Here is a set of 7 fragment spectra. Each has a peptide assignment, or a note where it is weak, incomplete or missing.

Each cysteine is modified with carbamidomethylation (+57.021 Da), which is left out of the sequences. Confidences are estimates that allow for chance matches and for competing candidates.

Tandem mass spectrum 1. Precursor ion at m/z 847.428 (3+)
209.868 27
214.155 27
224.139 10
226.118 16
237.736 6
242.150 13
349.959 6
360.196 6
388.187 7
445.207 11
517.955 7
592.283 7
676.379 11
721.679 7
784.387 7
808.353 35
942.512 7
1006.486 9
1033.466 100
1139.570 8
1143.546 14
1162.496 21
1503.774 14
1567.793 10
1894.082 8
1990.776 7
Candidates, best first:
1. QLYGVQFHPEVVHSQDGM(+15.99)ALIR: 60%
Neutral mass: 2539.262 Da
Annotated peaks: [(214.155, "a2+"), (224.139, "b2-H2O+"), (242.150, "b2+"), (388.187, "b3-NH3+"), (445.207, "b4-NH3+"), (676.379, "y6+"), (784.387, "y14++"), (1006.486, "y9+"), (1143.546, "y10+"), (1503.774, "y14-CH4SO+"), (1567.793, "y14+")]

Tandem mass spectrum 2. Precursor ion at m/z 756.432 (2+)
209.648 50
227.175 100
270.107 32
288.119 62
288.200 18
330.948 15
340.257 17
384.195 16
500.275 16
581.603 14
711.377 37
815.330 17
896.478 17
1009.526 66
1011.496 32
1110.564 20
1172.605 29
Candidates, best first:
1. LLLYGGAIHEAGAVK: 90%
Source protein: Peptide chain release factor 3 (prfC, A0ABT6EXN2); Neutral mass: 1510.849 Da
Annotated peaks: [(227.175, "b2+"), (340.257, "b3+"), (711.377, "y7+"), (1009.526, "y11+"), (1172.605, "y12+")]

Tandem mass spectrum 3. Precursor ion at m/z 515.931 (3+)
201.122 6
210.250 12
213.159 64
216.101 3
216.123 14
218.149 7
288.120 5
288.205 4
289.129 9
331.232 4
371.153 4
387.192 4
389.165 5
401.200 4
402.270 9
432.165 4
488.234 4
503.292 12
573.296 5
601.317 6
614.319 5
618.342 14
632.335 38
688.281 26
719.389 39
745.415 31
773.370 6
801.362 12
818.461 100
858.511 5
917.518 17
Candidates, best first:
1. CDRQQLLESQLR: 99%
Source protein: Phycobilisome rod-core linker polypeptide CpcG (cpcG, Q05238); Neutral mass: 1544.771 Da
Annotated peaks: [(288.205, "y2+"), (432.165, "b3+"), (503.292, "y4+"), (614.319, "y5-H2O+"), (632.335, "y5+"), (688.281, "b5+"), (745.415, "y6+"), (773.370, "a6+"), (801.362, "b6+"), (858.511, "y7+")]

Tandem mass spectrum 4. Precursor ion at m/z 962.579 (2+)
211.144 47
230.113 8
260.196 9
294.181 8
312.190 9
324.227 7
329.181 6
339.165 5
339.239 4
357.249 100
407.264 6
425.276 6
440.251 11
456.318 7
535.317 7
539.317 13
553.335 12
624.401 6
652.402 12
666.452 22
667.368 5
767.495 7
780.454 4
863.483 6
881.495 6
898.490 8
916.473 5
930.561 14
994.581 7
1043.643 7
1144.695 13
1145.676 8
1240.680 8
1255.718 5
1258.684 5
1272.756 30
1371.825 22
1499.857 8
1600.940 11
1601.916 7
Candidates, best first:
1. LPITQVQTLYTPLVPLK: 99%
Source protein: tRNA N6-adenosine threonylcarbamoyltransferase (tsaD, B1XJF0); Neutral mass: 1923.143 Da
Annotated peaks: [(211.144, "b2+"), (230.113, "internal-TQ"), (260.196, "y2+"), (294.181, "internal-PIT-H2O"), (312.190, "internal-PIT"), (324.227, "b3+"), (329.181, "internal-TQV"), (339.239, "y3-H2O+"), (357.249, "y3+"), (407.264, "b4-H2O+"), (425.276, "b4+"), (440.251, "internal-PITQ"), (456.318, "y4+"), (535.317, "b5-H2O+"), (539.317, "internal-PITQV"), (553.335, "b5+"), (624.401, "a6+"), (652.402, "b6+"), (666.452, "y6+"), (767.495, "y7+"), (780.454, "b7+"), (863.483, "b8-H2O+"), (881.495, "b8+"), (930.561, "y8+"), (994.581, "b9+"), (1043.643, "y9+"), (1144.695, "y10+"), (1240.680, "b11-H2O+"), (1255.718, "y11-NH3+"), (1258.684, "b11+"), (1272.756, "y11+"), (1371.825, "y12+"), (1499.857, "y13+"), (1600.940, "y14+")]

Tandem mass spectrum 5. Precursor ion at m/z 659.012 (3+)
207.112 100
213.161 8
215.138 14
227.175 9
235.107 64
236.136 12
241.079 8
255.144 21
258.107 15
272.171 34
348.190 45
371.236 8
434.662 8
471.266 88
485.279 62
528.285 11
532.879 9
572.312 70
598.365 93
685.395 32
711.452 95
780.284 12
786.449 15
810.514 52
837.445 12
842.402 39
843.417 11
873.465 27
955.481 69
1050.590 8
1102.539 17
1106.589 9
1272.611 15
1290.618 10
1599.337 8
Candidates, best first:
1. ADQLREEIFSTLTPAQR: 90%
Source protein: Acetyl-coenzyme A carboxylase carboxyl transferase subunit alpha (accA, B1XK66); Neutral mass: 1974.014 Da
Annotated peaks: [(236.136, "y4++"), (348.190, "internal-IFS"), (471.266, "y4+"), (572.312, "y5+"), (685.395, "y6+"), (786.449, "y7+"), (842.402, "b7+"), (873.465, "y8+"), (955.481, "b8+"), (1102.539, "b9+"), (1272.611, "b11-H2O+"), (1290.618, "b11+")]

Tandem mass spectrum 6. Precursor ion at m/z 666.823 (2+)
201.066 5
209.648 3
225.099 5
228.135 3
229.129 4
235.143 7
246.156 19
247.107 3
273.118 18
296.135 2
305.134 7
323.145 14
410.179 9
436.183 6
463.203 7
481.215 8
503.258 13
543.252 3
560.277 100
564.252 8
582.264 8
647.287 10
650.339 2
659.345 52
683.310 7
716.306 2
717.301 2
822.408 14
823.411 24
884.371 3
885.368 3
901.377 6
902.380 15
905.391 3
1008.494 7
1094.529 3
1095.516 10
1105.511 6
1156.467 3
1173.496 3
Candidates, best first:
1. VQTVSDADDNIR: 60%
Neutral mass: 1331.631 Da
Annotated peaks: [(228.135, "b2+"), (905.391, "y8+"), (1105.511, "y10+")]

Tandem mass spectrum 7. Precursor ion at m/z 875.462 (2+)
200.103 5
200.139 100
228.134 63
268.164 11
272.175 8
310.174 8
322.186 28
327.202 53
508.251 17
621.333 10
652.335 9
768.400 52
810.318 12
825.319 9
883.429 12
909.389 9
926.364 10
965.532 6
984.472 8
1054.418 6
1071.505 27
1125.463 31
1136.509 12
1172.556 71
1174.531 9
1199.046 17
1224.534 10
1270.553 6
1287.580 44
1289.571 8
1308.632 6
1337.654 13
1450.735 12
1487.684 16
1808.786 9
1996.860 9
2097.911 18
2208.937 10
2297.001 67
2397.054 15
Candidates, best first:
1. LWLDQETIVYTVNR: 90%
Source protein: Carboxyl-terminal-processing protease (ctpA, P42784); Neutral mass: 1748.909 Da
Annotated peaks: [(272.175, "a2+"), (652.335, "y5+"), (965.532, "y8+"), (1337.654, "y11+"), (1450.735, "y12+")]

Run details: The study covers Synechococcus sp. and Picosynechococcus sp. PCC 7002. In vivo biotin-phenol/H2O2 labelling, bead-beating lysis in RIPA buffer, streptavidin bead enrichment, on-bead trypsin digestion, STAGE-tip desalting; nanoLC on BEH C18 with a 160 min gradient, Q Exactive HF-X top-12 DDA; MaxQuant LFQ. Peptides were generated by digestion with trypsin. Tandem mass spectra were obtained on Q Exactive HF-X. Fragment peaks have been charge-reduced to 1+ wherever their charge could be determined.